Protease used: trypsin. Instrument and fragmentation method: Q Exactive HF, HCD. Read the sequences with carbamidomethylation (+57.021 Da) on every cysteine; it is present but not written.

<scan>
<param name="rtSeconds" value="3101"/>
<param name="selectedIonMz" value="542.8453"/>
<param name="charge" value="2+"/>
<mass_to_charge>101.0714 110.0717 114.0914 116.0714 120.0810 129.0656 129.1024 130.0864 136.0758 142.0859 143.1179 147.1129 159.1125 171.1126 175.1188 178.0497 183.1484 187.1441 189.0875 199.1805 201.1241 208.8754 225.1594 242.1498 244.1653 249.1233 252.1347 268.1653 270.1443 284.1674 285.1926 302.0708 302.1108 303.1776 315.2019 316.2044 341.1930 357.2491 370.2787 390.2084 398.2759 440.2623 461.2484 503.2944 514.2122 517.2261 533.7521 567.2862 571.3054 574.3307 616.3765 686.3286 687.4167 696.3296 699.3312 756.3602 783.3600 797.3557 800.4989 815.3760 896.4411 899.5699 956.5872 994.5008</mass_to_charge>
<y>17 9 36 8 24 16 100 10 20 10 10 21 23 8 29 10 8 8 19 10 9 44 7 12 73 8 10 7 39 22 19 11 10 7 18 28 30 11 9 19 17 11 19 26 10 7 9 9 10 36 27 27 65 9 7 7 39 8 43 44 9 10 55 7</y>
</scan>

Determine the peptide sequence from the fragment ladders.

The neutral mass of the precursor (m/z 542.8453, 2+) is 1083.676 Da.

y series (read from the C-terminus; start 19.018, water plus a proton):
y1 175.1188: +156.1010 = R
y? 461.2484: +286.1296 = a gap (residues unknown)
y? 574.3307: +113.0823 = L/I
y? 687.4167: +113.0860 = L/I
y? 800.4989: +113.0822 = L/I
y? 899.5699: +99.0710 = V
y? 956.5872: +57.0173 = G
Between the last y ion and the whole peptide (MH+): 128.10 = K

Starting from a proton (1.007), the b series reads from the N-terminus:
b? 285.1926: +284.1853 = a gap that fits K + R (order open)
b? 398.2759: +113.0833 = L/I

The steps fix KGVLLL(286.1296 Da)R, where a mass stands for residues that they leave open. I and L are not distinguished.

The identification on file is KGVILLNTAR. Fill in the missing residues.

Gap 286.1296 -> NTA (286.128)
The whole peptide comes to 1083.676 Da, against 1083.676 measured.

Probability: 0.99
Annotated peaks: 687.42 y6 | 956.59 y9 | 800.50 y7 | 574.33 y5 | 175.12 y1 | 285.19 b3 | 461.25 y4 | 398.28 b4 | 899.57 y8 | 370.28 a4 | 268.17 b3-NH3